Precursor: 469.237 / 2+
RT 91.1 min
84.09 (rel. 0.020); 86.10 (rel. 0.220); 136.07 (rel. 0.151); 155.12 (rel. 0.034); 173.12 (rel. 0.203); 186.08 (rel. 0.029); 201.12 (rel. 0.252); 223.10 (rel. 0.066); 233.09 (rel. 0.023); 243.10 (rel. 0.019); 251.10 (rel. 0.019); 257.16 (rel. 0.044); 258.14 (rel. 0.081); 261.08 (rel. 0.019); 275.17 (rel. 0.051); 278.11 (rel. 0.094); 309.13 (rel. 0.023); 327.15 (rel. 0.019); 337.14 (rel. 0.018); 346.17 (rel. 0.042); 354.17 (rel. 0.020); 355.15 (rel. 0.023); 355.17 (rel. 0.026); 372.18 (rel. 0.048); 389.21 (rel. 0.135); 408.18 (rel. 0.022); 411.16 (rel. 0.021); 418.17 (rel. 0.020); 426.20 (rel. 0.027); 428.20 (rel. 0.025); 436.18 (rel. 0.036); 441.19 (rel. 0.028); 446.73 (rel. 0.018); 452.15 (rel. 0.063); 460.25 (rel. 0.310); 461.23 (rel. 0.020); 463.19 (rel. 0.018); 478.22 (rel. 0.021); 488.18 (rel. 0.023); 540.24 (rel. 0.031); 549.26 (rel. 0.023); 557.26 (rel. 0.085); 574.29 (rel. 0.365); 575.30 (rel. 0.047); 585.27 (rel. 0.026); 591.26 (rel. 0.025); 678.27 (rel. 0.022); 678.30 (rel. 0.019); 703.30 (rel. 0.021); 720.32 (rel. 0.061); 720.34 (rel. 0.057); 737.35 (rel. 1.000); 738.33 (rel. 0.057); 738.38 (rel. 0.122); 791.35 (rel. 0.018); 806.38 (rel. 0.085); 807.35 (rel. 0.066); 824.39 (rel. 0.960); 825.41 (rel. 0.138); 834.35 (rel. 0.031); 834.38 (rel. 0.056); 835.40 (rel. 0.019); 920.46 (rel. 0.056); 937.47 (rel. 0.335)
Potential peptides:
* LSYNANQK	0.99
Modified residues: none
Chemical formula: C40H64N12O14
Explained intensity: 79%
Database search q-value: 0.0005
Source protein: ATP-dependent protease ATPase subunit HslU (hslU, O25254)
Neutral mass: 936.459 Da
Stretches of unproven order: none
Peak assignments:
84.09 (rel. 0.020) (unknown); 86.10 (rel. 0.220) (imm(L/I)); 136.07 (rel. 0.151) (imm(Y)); 155.12 (rel. 0.034) (unknown); 173.12 (rel. 0.203) (a2+); 186.08 (rel. 0.029) (internal NA); 201.12 (rel. 0.252) (b2+); 223.10 (rel. 0.066) (unknown); 233.09 (rel. 0.023) (internal SY-H2O); 243.10 (rel. 0.019) (internal NQ); 251.10 (rel. 0.019) (internal SY); 257.16 (rel. 0.044) (y2-H2O+); 258.14 (rel. 0.081) (y2-NH3+); 261.08 (rel. 0.019) (unknown); 275.17 (rel. 0.051) (y2+); 278.11 (rel. 0.094) (internal YN); 309.13 (rel. 0.023) (unknown); 327.15 (rel. 0.019) (unknown); 337.14 (rel. 0.018) (unknown); 346.17 (rel. 0.042) (b3-H2O+); 354.17 (rel. 0.020) (unknown); 355.15 (rel. 0.023) (unknown); 355.17 (rel. 0.026) (unknown); 372.18 (rel. 0.048) (y3-NH3+); 389.21 (rel. 0.135) (y3+); 408.18 (rel. 0.022) (unknown); 411.16 (rel. 0.021) (unknown); 418.17 (rel. 0.020) (unknown); 426.20 (rel. 0.027) (unknown); 428.20 (rel. 0.025) (unknown); 436.18 (rel. 0.036) (internal SYNA); 441.19 (rel. 0.028) (unknown); 446.73 (rel. 0.018) (unknown); 452.15 (rel. 0.063) (unknown); 460.25 (rel. 0.310) (y4+); 461.23 (rel. 0.020) (unknown); 463.19 (rel. 0.018) (internal YNAN); 478.22 (rel. 0.021) (b4+); 488.18 (rel. 0.023) (unknown); 540.24 (rel. 0.031) (unknown); 549.26 (rel. 0.023) (b5+); 557.26 (rel. 0.085) (y5-NH3+); 574.29 (rel. 0.365) (y5+); 575.30 (rel. 0.047) (unknown); 585.27 (rel. 0.026) (unknown); 591.26 (rel. 0.025) (unknown); 678.27 (rel. 0.022) (unknown); 678.30 (rel. 0.019) (unknown); 703.30 (rel. 0.021) (unknown); 720.32 (rel. 0.061) (unknown); 720.34 (rel. 0.057) (y6-NH3+); 737.35 (rel. 1.000) (y6+); 738.33 (rel. 0.057) (unknown); 738.38 (rel. 0.122) (unknown); 791.35 (rel. 0.018) (b7+); 806.38 (rel. 0.085) (y7-H2O+); 807.35 (rel. 0.066) (y7-NH3+); 824.39 (rel. 0.960) (y7+); 825.41 (rel. 0.138) (unknown); 834.35 (rel. 0.031) (unknown); 834.38 (rel. 0.056) (unknown); 835.40 (rel. 0.019) (unknown); 920.46 (rel. 0.056) (unknown); 937.47 (rel. 0.335) (parent+)

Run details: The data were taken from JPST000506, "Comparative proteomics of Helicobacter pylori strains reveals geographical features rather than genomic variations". The sample: organism: Helicobacter pylori. Proteins were proteolysed with trypsin.